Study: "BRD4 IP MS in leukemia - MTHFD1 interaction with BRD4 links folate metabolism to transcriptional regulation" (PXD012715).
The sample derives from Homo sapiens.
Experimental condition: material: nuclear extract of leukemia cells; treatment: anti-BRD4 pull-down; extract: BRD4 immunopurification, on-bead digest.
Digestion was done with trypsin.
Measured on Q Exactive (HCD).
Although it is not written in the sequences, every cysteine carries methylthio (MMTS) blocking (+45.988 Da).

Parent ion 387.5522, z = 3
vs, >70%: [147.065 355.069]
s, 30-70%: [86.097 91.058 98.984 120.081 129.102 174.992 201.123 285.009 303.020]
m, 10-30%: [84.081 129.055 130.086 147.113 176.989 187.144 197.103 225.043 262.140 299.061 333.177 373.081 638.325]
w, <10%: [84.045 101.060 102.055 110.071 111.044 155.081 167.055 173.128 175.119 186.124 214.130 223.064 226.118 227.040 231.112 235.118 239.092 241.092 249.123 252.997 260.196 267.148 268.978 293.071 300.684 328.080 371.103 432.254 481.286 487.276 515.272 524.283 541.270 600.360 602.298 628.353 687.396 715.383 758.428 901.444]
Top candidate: LGRPGFSIADK (prob. 0.95)
Theoretical neutral mass: 1159.6350 Da
Explained intensity: 30%
Bonds covered: 7 of 10
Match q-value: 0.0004
Source protein: Large ribosomal subunit protein uL5 (RPL11, P62913)
Location: 134-144
Taxon: Homo sapiens
Order not fixed by the main ion series: G2-G5
Annotation: 147.11 y1 +K, 262.14 y2 +D, 333.18 y3 +A, 267.15 y5^2 +SI, 524.28 y10^2, 481.29 b5, 628.35 b6 +F, 715.38 b7 +S, 129.10 y1-H2O, 130.09 y1-NH3, 515.27 y5-H2O, 600.36 a6, 687.40 a7, 84.08 imm(K-NH3), 86.10 imm(L/I), 120.08 imm(F)